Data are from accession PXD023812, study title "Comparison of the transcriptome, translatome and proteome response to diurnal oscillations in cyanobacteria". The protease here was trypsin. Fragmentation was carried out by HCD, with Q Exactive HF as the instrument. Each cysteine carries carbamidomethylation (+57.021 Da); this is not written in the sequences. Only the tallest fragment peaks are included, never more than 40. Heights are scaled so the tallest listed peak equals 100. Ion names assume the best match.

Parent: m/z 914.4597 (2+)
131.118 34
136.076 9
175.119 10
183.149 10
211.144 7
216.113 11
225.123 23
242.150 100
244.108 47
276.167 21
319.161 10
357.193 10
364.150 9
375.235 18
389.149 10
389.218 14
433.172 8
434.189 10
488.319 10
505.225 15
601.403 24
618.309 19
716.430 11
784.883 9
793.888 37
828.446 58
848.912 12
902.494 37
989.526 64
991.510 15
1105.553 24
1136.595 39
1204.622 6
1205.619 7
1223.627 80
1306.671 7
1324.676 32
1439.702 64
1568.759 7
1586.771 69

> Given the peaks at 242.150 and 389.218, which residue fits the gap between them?
The residue mass of phenylalanine (F) is 147.068, which matches the gap of 147.068.

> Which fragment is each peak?
175.119 [y1]; 276.167 [y2]; 375.235 [y3]; 488.319 [y4]; 601.403 [y5]; 716.430 [y6]; 902.494 [y8]; 989.526 [y9]; 1136.595 [y10]; 1223.627 [y11]; 1324.676 [y12]; 1439.702 [y13]; 1586.771 [y14]; 793.888 [y14 2+]; 242.150 [b2]; 389.218 [b3]; 828.446 [y7-NH3]; 1205.619 [y11-H2O]; 1306.671 [y12-H2O]; 1568.759 [y14-H2O]; 784.883 [y14-H2O 2+]; 848.912 [y15-H2O 2+]; 225.123 [b2-NH3]; 364.150 [int(FN[+0.9840]T)]

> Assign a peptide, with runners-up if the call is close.
LQFN[+0.9840]TSFSGEDLLVTR, firm, 99%

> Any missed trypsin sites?
None were missed.